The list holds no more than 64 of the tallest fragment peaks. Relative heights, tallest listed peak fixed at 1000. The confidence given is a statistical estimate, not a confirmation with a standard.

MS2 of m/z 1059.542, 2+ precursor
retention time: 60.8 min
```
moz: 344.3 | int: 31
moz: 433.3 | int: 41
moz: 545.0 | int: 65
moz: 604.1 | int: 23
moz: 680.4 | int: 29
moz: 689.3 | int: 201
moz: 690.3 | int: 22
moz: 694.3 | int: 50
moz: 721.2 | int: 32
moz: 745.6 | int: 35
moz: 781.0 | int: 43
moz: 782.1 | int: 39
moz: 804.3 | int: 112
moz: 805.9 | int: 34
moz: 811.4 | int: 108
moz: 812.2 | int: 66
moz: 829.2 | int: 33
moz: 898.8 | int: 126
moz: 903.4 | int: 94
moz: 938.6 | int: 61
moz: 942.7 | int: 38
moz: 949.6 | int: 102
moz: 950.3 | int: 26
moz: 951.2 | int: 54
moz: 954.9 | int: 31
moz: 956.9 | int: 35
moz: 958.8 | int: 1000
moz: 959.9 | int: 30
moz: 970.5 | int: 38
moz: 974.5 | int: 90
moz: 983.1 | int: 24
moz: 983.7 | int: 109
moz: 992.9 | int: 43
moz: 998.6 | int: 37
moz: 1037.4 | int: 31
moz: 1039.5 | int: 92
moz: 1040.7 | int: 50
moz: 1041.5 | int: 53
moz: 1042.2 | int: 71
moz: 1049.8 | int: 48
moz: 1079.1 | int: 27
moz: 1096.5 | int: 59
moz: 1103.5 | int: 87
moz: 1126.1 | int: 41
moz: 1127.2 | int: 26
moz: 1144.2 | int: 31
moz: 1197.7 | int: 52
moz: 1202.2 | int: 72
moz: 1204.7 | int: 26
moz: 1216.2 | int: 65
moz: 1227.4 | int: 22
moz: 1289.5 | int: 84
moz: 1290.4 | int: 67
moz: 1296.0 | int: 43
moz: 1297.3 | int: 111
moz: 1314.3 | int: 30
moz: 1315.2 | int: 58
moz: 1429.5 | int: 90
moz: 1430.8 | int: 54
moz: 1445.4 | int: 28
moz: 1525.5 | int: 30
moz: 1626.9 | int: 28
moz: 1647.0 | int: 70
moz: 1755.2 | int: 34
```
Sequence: KNTELNEEQEVISNLETK
Conf.: strong
Alternatives: none in contention
Chemical formula: C88H148N24O36 | Matched intensity: 12% | Taxon: Homo sapiens
Annotated peaks:
```
moz: 344.3 | int: 31 | ion: none
moz: 433.3 | int: 41 | ion: none
moz: 545.0 | int: 65 | ion: none
moz: 604.1 | int: 23 | ion: y_5
moz: 680.4 | int: 29 | ion: none
moz: 689.3 | int: 201 | ion: none
moz: 690.3 | int: 22 | ion: none
moz: 694.3 | int: 50 | ion: none
moz: 721.2 | int: 32 | ion: none
moz: 745.6 | int: 35 | ion: none
moz: 781.0 | int: 43 | ion: none
moz: 782.1 | int: 39 | ion: none
moz: 804.3 | int: 112 | ion: y_7
moz: 805.9 | int: 34 | ion: none
moz: 811.4 | int: 108 | ion: b_7-18
moz: 812.2 | int: 66 | ion: none
moz: 829.2 | int: 33 | ion: b_7
moz: 898.8 | int: 126 | ion: none
moz: 903.4 | int: 94 | ion: y_8
moz: 938.6 | int: 61 | ion: none
moz: 942.7 | int: 38 | ion: none
moz: 949.6 | int: 102 | ion: none
moz: 950.3 | int: 26 | ion: none
moz: 951.2 | int: 54 | ion: none
moz: 954.9 | int: 31 | ion: none
moz: 956.9 | int: 35 | ion: none
moz: 958.8 | int: 1000 | ion: none
moz: 959.9 | int: 30 | ion: none
moz: 970.5 | int: 38 | ion: none
moz: 974.5 | int: 90 | ion: none
moz: 983.1 | int: 24 | ion: none
moz: 983.7 | int: 109 | ion: none
moz: 992.9 | int: 43 | ion: none
moz: 998.6 | int: 37 | ion: none
moz: 1037.4 | int: 31 | ion: none
moz: 1039.5 | int: 92 | ion: none
moz: 1040.7 | int: 50 | ion: none
moz: 1041.5 | int: 53 | ion: none
moz: 1042.2 | int: 71 | ion: none
moz: 1049.8 | int: 48 | ion: none
moz: 1079.1 | int: 27 | ion: none
moz: 1096.5 | int: 59 | ion: none
moz: 1103.5 | int: 87 | ion: none
moz: 1126.1 | int: 41 | ion: none
moz: 1127.2 | int: 26 | ion: none
moz: 1144.2 | int: 31 | ion: none
moz: 1197.7 | int: 52 | ion: none
moz: 1202.2 | int: 72 | ion: none
moz: 1204.7 | int: 26 | ion: none
moz: 1216.2 | int: 65 | ion: none
moz: 1227.4 | int: 22 | ion: none
moz: 1289.5 | int: 84 | ion: y_11
moz: 1290.4 | int: 67 | ion: y_11 isotope
moz: 1296.0 | int: 43 | ion: none
moz: 1297.3 | int: 111 | ion: none
moz: 1314.3 | int: 30 | ion: b_11
moz: 1315.2 | int: 58 | ion: none
moz: 1429.5 | int: 90 | ion: none
moz: 1430.8 | int: 54 | ion: none
moz: 1445.4 | int: 28 | ion: none
moz: 1525.5 | int: 30 | ion: none
moz: 1626.9 | int: 28 | ion: none
moz: 1647.0 | int: 70 | ion: none
moz: 1755.2 | int: 34 | ion: none
```

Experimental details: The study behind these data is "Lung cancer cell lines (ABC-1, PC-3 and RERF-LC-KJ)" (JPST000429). Organism: Homo sapiens. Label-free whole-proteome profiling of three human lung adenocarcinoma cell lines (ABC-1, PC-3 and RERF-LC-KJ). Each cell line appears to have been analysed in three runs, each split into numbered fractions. The digesting enzyme was trypsin. Acquisition: CID on LTQ Orbitrap. Fragment m/z values are accurate only to about 0.5.